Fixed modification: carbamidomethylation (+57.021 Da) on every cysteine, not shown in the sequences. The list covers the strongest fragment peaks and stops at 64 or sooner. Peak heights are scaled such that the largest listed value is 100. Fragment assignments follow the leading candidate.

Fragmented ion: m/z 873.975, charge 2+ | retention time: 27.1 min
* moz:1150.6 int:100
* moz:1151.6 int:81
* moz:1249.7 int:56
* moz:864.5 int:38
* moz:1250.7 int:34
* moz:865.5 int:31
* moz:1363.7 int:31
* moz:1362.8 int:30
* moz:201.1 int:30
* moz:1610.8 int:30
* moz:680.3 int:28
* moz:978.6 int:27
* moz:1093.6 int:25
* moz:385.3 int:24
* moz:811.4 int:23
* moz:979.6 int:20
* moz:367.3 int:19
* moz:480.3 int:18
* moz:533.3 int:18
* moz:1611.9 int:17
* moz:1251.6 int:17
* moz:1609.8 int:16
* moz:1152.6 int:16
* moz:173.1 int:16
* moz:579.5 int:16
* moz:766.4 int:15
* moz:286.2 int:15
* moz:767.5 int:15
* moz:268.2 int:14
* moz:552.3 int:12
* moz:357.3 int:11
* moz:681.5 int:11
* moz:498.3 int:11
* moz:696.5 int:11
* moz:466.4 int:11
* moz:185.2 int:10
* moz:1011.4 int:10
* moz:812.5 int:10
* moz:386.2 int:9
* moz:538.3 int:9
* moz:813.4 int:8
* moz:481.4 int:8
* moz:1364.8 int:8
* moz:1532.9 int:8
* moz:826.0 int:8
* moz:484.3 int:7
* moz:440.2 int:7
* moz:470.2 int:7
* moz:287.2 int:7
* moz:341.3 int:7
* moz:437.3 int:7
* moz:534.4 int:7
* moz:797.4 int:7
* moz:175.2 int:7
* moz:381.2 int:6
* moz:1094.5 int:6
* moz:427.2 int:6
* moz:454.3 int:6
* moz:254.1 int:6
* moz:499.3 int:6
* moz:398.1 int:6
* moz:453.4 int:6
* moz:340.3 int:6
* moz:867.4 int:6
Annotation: 175.2 = y(1) +R | 1362.8 = y(11) | 385.3 = b(4) | 454.3 = y(4)-H2O | 254.1 = b(3)-H2O | 367.3 = b(4)-H2O | 357.3 = a(4) | 864.5 = p-H2O(2+) | 386.2 = b(4) iso1 | 1363.7 = y(11) iso1
Leading candidate: TGLIEKNIYNETPVR
Match probability: 60%
Neutral mass: 1745.935 Da

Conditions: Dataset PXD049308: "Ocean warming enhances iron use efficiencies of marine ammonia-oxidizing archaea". The sample analysed here came from Nitrosopumilus maritimus SCM1. Recorded for this sample: strain: SCM1; material: whole cells; medium: trace metal clean medium with 1 mM ammonia. Digestion: trypsin. Acquisition was done on Orbitrap Fusion. Low-resolution MS/MS; allow 0.5 m/z on fragment masses.